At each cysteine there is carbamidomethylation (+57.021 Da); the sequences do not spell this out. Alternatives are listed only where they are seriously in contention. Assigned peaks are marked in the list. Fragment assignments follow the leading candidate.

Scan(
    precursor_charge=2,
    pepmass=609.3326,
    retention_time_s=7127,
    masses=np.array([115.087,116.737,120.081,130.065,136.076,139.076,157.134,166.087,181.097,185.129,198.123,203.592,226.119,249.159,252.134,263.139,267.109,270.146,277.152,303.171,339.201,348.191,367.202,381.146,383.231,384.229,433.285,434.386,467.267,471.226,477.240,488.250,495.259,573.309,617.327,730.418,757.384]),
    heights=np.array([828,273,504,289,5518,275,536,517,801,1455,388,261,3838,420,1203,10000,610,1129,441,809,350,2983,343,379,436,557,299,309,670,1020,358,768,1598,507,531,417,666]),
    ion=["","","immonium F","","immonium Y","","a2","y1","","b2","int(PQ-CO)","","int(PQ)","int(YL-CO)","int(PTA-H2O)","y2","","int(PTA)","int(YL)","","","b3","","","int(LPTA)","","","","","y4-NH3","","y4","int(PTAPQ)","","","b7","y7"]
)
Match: LAYLPTAPQPF, 99%
Modified residues: none
Chemical formula: C60H88N12O15
Precursor error: +1.2 ppm
Explained intensity: 80%
Bonds covered: 6 of 10
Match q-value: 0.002
Observed mass: 1216.651 Da
Termini: one end was not made by the enzyme
Order not shown by the fragments: L1-A2, P5-A7, P8-Q9

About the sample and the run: The proteins were cleaved with trypsin. The data were collected using HCD fragmentation.